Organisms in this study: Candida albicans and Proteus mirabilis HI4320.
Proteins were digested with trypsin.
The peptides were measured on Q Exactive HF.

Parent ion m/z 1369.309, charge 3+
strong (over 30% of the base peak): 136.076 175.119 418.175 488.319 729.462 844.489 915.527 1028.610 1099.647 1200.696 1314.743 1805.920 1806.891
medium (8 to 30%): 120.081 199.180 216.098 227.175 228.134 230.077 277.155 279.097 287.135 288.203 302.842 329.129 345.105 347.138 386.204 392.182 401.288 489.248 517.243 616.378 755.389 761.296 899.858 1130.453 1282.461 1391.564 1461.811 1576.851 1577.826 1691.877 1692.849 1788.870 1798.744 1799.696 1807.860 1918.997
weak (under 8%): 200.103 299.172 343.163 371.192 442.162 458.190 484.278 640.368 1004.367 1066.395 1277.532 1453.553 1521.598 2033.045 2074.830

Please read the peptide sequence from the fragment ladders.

The precursor m/z of 1369.309 at charge 3+ translates to a neutral mass of 4104.905 Da.

Starting from water plus a proton (19.018), the y series reads from the C-terminus:
y1 175.119: +156.101 = R
y2 288.203: +113.084 = L/I
y3 401.288: +113.085 = L/I
y4 488.319: +87.031 = S
y5 616.378: +128.059 = Q
y6 729.462: +113.084 = L/I
y7 844.489: +115.027 = D
y8 915.527: +71.038 = A
y9 1028.610: +113.083 = L/I
y10 1099.647: +71.037 = A
y11 1200.696: +101.049 = T
y12 1314.743: +114.047 = N
y13 1461.811: +147.068 = F
y15 1691.877: +230.066 = tentatively D + D
y16 1805.920: +114.043 = N
y17 1918.997: +113.077 = L/I
From: last y ion; to: whole peptide (MH+); difference: 2186.92 = an unread stretch

Here is the b series, read from the N-terminus and starting from a proton (1.007):
b? 347.138: +346.131 = an unread stretch
b? 418.175: +71.037 = A
b? 517.243: +99.068 = V
b? 1130.453: +613.210 = an unread stretch
b? 1277.532: +147.079 = F
b? 1391.564: +114.032 = N

Given the precursor mass, the b ion at 1391.564 and the y ion at 1918.997 break bonds that are 796.36 apart: an unread stretch

Result: {346.131}AV{613.210}FN{796.36}LN{230.066}FNTALADLQSLLR, incomplete where a mass is shown. I and L are not distinguished.

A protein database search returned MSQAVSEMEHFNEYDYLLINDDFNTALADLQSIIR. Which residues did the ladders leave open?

- MSQ: calculated 346.131, observed 346.131
- SEMEH: calculated 613.217, observed 613.210
- EYDYLL: calculated 796.364, observed 796.36
- DD: calculated 230.054, observed 230.066
The whole peptide comes to 4104.908 Da, against 4104.905 measured.

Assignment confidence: almost certain
Peak annotations: 175.119 y1 | 288.203 y2 | 401.288 y3 | 488.319 y4 | 616.378 y5 | 729.462 y6 | 844.489 y7 | 915.527 y8 | 1028.610 y9 | 1099.647 y10 | 1200.696 y11 | 1314.743 y12 | 1461.811 y13 | 1691.877 y15 | 1805.920 y16 | 1918.997 y17 | 347.138 b3 | 418.175 b4 | 517.243 b5 | 1130.453 b10 | 1277.532 b11 | 1391.564 b12 | 899.858 b15(2+) | 1788.870 y16-NH3 | 329.129 b3-H2O | 489.248 a5 | 199.180 int. LL-CO | 200.103 int. QA | 216.098 int. SQ | 227.175 int. LL | 228.134 int. IN | 230.077 int. ND | 277.155 int. YL | 279.097 int. YD | 287.135 int. SQA | 299.172 int. QAV | 343.163 int. IND | 345.105 int. NDD | 371.192 int. ALAD | 386.204 int. SQAV | 392.182 int. DYL | 442.162 int. YDY | 458.190 int. INDD | 120.081 F immonium | 136.076 Y immonium